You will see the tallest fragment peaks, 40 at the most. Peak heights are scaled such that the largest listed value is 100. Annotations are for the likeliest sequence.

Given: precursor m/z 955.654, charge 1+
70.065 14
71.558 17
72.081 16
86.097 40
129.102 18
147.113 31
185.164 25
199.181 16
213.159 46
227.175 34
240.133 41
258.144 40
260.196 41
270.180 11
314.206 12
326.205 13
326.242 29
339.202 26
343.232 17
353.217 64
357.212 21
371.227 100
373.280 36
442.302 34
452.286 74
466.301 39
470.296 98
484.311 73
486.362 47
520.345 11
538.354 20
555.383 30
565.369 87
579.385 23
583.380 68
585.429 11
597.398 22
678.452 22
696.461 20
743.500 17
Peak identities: immonium V 72.081, immonium L/I 86.097, y1-H2O+ 129.102, y1+ 147.113, a2+ 185.164, LI-CO internal 199.181, b2+ 213.159, LI internal 227.175, VGT-H2O internal 240.133, VGT internal 258.144, y2+ 260.196, b3+ 270.180, TVL internal 314.206, VLI internal 326.242, a4+ 343.232, b4-H2O+ 353.217, VGTV internal 357.212, b4+ 371.227, y3+ 373.280, a5+ 442.302, b5-H2O+ 452.286, b5+ 470.296, y4+ 486.362, a6+ 555.383, b6-H2O+ 565.369, b6+ 583.380, y5+ 585.429, b7-H2O+ 678.452, b7+ 696.461, y7+ 743.500
What it could be:
#1 IVGTVLIIK - confident
PTMs: none
Protein: HLA class II histocompatibility antigen, DP alpha 1 chain (HLA-DPA1, P20036)
Neutral mass: 954.647 Da
Residues whose order the peaks leave open: I1-V2

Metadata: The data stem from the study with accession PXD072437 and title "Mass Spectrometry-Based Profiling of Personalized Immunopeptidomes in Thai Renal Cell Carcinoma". The sample was sourced from Homo sapiens. Recorded for this sample: material: kidney tumour tissue; clinical group: renal cell carcinoma; extract: HLA class I immunopeptides (W6/32 immunoprecipitation); fraction: 5. Which protease was used? None; the peptides were measured undigested. Spectra from Q Exactive HF.